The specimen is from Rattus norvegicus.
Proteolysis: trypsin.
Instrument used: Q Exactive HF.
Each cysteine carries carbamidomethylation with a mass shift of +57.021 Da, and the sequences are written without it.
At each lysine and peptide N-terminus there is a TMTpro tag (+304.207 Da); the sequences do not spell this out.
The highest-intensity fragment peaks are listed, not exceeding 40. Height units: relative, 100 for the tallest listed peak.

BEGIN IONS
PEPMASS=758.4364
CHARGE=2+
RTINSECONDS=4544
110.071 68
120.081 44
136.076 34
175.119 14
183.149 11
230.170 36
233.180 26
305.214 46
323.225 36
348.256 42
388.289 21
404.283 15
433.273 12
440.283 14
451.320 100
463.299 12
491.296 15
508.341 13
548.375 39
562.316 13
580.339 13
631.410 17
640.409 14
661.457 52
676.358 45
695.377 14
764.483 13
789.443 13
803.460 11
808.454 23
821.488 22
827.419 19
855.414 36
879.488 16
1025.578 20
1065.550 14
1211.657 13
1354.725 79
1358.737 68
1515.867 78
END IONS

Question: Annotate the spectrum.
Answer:
451.320: y1
661.457: y3
821.488: y4
1025.578: y6
491.296: b1
695.377: b3
855.414: b4
1065.550: b6
463.299: a1
827.419: a4
1515.867: parent
120.081: imm(F)
305.214: intact tag

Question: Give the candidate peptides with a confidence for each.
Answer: {"WGFCPIK": "95%"}

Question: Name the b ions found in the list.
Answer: b1, b3, b4 and b6.

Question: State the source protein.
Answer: C-type mannose receptor 2 (Mrc2, Q4TU93), residues 224 to 230.